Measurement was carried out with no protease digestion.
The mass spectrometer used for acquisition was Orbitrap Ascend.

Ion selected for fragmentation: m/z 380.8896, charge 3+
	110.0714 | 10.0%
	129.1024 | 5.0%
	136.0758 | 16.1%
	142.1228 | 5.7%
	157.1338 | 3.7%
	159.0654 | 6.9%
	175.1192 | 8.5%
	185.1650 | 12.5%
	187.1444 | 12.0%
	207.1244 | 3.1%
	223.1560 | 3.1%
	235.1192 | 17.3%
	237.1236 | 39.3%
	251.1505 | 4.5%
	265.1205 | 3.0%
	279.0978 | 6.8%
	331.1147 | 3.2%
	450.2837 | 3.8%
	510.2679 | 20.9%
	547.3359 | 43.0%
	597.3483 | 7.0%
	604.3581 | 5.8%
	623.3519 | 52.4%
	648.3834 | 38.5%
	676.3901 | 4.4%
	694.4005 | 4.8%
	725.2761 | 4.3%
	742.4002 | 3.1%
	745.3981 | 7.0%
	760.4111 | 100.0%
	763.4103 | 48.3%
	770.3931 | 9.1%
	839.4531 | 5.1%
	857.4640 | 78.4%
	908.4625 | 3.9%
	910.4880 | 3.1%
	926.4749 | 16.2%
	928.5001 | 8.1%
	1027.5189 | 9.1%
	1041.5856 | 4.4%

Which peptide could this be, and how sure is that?
1. VLAPHLTRAY, 99%

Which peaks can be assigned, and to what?
760.4111 is y6, 857.4640 is y7, 623.3519 is y5, 510.2679 is y4, 235.1192 is internal PH, 136.0758 is Imm-Y, 185.1650 is a2, 110.0714 is Imm-H, 928.5001 is y8, 839.4531 is y7-H2O, 251.1505 is internal HL, 1041.5856 is y9, 676.3901 is internal PHLTRA, 742.4002 is y6-H2O, 910.4880 is y8-H2O, 223.1560 is internal HL-CO, 207.1244 is internal PH-CO
Likely also present: ITYDTPFKR, charge 3, m/z 380.87; its peaks: 175.1192 is y1, 450.2837 is y3, 547.3359 is y4, 648.3834 is y5, 763.4103 is y6, 926.4749 is y7, 1027.5189 is y8